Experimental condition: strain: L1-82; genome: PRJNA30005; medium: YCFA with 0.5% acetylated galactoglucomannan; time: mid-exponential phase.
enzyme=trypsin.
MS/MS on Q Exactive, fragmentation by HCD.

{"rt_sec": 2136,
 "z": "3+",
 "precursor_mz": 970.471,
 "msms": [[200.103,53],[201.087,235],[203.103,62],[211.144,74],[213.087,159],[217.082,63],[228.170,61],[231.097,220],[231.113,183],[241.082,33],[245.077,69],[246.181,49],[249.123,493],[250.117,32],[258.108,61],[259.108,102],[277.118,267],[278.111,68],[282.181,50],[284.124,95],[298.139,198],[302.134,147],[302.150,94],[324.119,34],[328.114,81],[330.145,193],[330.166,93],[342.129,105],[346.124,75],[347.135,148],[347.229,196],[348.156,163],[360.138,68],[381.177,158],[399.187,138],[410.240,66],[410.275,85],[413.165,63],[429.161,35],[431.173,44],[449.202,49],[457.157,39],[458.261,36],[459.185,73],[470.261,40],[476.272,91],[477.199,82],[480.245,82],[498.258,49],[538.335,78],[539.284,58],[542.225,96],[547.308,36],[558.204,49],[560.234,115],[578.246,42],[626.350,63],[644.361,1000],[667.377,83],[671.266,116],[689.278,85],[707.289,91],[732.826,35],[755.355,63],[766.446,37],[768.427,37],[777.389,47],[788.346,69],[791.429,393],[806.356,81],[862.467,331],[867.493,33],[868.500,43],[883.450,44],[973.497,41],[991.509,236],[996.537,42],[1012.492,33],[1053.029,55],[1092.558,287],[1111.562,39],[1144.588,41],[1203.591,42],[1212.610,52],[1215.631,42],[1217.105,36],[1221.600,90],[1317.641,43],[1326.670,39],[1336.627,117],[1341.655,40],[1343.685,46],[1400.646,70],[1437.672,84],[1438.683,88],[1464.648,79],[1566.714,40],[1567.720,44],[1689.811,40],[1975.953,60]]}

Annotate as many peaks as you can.
y2 246.18, y3 347.23, y4 476.27, y5 547.31, y6 644.36, y7 791.43, y8 862.47, y9 991.51, y10 1092.56, y11 1221.60, y12 1336.63, y13 1437.67, y14 1566.71, y18 1975.95, y22(2+) 1217.11, b2 277.12, b3 348.16, b4 477.20, b5 578.25, b6 707.29, b7 806.36, b10 1144.59, b11 1215.63, b12 1343.69, y2-H2O 228.17, y4-H2O 458.26, y6-H2O 626.35, y9-H2O 973.50, y11-H2O 1203.59, b2-H2O 259.11, b3-H2O 330.15, b4-H2O 459.19, b5-H2O 560.23, b6-H2O 689.28, b7-H2O 788.35, a2 249.12, a4 449.20, internal AQ 200.10, internal AE 201.09, internal ET-CO 203.10, internal PL 211.14, internal ET-H2O 213.09, internal TD 217.08, internal ET 231.10, internal DE 245.08, internal QE 258.11, internal PLA 282.18, internal AET-H2O 284.12, internal PAE 298.14, internal AET 302.13, internal ETD-H2O 328.11, internal TEV 330.17, internal ETE-H2O 342.13, internal ETD 346.12, internal ETE 360.14, internal PAET 399.19, internal PLAQ 410.24, internal KPLA 410.28, internal PAETV 498.26, internal PLAQE 539.28, y13 iso1 1438.68, y14 iso1 1567.72

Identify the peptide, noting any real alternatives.
EFAETEVKPLAQETDETEAFPAETVK
Certainty: 0.99

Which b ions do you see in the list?
b2, b3, b4, b5, b6, b7, b10, b11 and b12.

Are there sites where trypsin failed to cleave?
No.